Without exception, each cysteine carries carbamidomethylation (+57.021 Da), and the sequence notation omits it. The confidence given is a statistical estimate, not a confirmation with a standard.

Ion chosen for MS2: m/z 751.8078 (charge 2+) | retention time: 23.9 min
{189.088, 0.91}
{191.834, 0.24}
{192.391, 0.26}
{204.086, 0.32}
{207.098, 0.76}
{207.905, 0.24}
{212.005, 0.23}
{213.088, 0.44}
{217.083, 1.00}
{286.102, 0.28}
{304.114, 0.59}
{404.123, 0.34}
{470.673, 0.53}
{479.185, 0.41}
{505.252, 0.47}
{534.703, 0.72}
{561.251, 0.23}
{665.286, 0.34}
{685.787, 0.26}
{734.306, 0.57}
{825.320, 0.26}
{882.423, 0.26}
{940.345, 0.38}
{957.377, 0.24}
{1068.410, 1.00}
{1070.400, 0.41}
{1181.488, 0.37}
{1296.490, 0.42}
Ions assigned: 189.09: y2-H2O, 207.10: y2, 217.08: internal-DT, 304.11: y3-H2O, 404.12: internal-CDQ, 470.67: b8++, 505.25: b5, 534.70: b9++, 665.29: b6, 825.32: b7, 940.35: b8, 1068.41: b9, 1181.49: b10, 1296.49: b11
Best match: GNHPVCCDQIDTS (prob. 0.90)
Mods: only the fixed ones
Monoisotopic mass: 1501.5926 Da
Cleavages seen: 7 of 12
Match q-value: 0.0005
Protein: DNA, SC012 (AO090012000143, Q2UDK2)
Neutral mass: 1501.601 Da
Cleavage: one end was not made by the enzyme
Stretches of unproven order: G1-V5, T12-S13

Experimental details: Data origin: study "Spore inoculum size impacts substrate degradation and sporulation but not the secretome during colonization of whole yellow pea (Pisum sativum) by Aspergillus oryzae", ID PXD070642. Organisms in this study: Lathyrus oleraceus and Aspergillus oryzae RIB40. Conditions of this sample: material: aqueous extract of colonized pea; time: 7 days; medium: whole yellow pea (solid-state fermentation). Protein cleavage by trypsin. The experiment used Orbitrap Exploris 480 as its mass spectrometer.